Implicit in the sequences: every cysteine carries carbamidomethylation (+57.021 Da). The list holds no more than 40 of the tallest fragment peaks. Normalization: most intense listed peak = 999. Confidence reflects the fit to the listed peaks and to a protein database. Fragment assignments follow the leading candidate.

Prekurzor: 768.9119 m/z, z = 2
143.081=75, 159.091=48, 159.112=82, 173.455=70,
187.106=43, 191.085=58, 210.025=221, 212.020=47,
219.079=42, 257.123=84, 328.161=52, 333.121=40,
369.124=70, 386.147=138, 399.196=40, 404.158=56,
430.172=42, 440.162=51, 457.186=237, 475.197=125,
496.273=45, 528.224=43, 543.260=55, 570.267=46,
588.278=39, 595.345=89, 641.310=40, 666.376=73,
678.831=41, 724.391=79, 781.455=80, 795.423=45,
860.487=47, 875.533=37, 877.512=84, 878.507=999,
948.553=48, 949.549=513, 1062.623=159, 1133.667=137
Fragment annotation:
781.455	y7
878.507	y8
949.549	y9
1062.623	y10
1133.667	y11
219.079	b2
333.121	b4
404.158	b5
475.197	b6
588.278	b7
860.487	y8-H2O
386.147	b5-H2O
457.186	b6-H2O
570.267	b7-H2O
641.310	b8-H2O
191.085	a2
143.081	AA internal
257.123	GGAA internal
496.273	PPTSL internal
595.345	PPTSLV internal
Peptide: SMGGAAIAPPTSLVEK(+8.01)
Conf.: strong
Modifications: a heavy SILAC label on K16; Mass error: -1.1 ppm; Explained intensity: 71%; Cleavages seen: 7 of 15; Protein match: Splicing factor 45 (RBM17, Q96I25); Residues: 169-184; Species: Homo sapiens; Measured neutral mass: 1535.809 Da; Stretches of unproven order: S1-M2, P10-K16

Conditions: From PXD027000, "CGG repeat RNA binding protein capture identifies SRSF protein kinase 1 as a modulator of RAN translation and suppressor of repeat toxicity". Organism of origin: Homo sapiens. The sample: strain: HEK293T; material: cells; extract: FLAG pull-down of PP7-tagged RNA. Digested with trypsin. Fragment spectra were generated by HCD and measured on Orbitrap Fusion.